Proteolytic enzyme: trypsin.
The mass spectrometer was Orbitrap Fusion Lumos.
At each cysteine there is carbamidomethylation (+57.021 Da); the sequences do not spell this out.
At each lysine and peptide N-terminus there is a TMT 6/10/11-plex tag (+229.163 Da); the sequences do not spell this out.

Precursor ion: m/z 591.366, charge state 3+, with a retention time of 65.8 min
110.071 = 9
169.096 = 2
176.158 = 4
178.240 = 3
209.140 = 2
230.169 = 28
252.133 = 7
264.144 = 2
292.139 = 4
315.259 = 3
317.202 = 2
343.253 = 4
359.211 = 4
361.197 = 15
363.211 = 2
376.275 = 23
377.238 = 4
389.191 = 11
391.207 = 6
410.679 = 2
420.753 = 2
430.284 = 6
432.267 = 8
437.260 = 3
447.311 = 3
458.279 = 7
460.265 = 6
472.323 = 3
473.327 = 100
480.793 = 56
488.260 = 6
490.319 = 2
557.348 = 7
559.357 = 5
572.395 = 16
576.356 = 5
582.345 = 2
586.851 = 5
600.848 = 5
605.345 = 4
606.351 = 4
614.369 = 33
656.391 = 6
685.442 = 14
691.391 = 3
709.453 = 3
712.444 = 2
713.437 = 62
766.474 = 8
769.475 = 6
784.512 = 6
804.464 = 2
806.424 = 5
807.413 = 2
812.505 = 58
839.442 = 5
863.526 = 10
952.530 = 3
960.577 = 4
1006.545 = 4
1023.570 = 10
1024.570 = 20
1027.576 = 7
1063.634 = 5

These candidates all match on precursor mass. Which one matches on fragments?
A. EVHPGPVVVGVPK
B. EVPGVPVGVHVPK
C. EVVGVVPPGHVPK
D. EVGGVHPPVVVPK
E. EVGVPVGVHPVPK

C, that is, EVVGVVPPGHVPK. Totals of matched b and y ions: 6 for A, 8 for B, 17 for C, 6 for D and 7 for E.

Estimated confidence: confident
Marked peaks: 376.275 y1; 473.327 y2; 572.395 y3; 709.453 y4; 766.474 y5; 863.526 y6; 432.267 y6^2+; 960.577 y7; 480.793 y7^2+; 359.211 b1; 458.279 b2; 557.348 b3; 614.369 b4; 713.437 b5; 812.505 b6; 1063.634 b9; 600.848 b10^2+; 430.284 a2; 685.442 a5; 784.512 a6; 252.133 internal-PPG; 292.139 internal-PGH; 389.191 internal-PPGH; 391.207 internal-PGHV; 488.260 internal-PPGHV; 110.071 immonium H; 230.169 intact tag